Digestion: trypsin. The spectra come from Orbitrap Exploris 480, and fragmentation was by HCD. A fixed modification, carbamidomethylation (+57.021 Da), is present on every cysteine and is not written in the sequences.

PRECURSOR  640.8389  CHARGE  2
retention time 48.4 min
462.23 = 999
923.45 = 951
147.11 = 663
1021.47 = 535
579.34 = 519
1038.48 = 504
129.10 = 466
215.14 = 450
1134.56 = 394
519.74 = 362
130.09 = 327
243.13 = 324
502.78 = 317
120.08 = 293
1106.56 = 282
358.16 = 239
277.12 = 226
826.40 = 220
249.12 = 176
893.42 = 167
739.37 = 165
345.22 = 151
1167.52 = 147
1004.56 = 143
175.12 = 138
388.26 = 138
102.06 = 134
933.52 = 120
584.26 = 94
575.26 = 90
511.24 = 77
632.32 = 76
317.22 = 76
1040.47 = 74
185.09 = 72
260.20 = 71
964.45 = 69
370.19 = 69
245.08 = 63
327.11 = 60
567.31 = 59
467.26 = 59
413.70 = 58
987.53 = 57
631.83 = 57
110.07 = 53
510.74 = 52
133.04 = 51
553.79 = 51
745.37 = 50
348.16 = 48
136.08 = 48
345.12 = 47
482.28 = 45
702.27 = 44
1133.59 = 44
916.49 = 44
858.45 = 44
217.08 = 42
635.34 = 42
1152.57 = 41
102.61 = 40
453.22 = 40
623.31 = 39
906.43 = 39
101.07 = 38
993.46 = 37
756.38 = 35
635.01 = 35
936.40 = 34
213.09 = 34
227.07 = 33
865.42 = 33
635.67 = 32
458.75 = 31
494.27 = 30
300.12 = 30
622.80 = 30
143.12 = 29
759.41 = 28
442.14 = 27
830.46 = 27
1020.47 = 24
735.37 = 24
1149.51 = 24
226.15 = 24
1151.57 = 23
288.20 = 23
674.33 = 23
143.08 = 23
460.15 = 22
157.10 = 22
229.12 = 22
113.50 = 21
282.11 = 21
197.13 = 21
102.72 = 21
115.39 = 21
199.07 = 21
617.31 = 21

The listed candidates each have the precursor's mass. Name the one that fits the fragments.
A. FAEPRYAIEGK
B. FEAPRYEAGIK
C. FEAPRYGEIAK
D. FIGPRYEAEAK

B
b and y ions that find a matching peak: 7 for A, 17 for B, 10 for C and 4 for D.

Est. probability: 99%
Interpreted peaks: y1 (147.11) | b9 (1021.47) | y1-H2O (129.10) | b10 (1134.56) | y1-NH3 (130.09) | y9(2+) (502.78) | Imm-F (120.08) | a10 (1106.56) | b2 (277.12) | a2 (249.12) | b7 (893.42) | y9 (1004.56) | y4 (388.26) | Imm-E (102.06) | y8 (933.52) | b9(2+) (511.24) | precursor-NH3(2+) (632.32) | y3 (317.22) | y2 (260.20) | b8 (964.45) | y10(2+) (567.31) | y8(2+) (467.26) | y9-NH3 (987.53) | precursor-H2O(2+) (631.83) | b3 (348.16) | Imm-Y (136.08) | y10 (1133.59) | y8-NH3 (916.49) | a7 (865.42) | y8-NH3(2+) (458.75) | y9-NH3(2+) (494.27) | int. PRYEAG (674.33)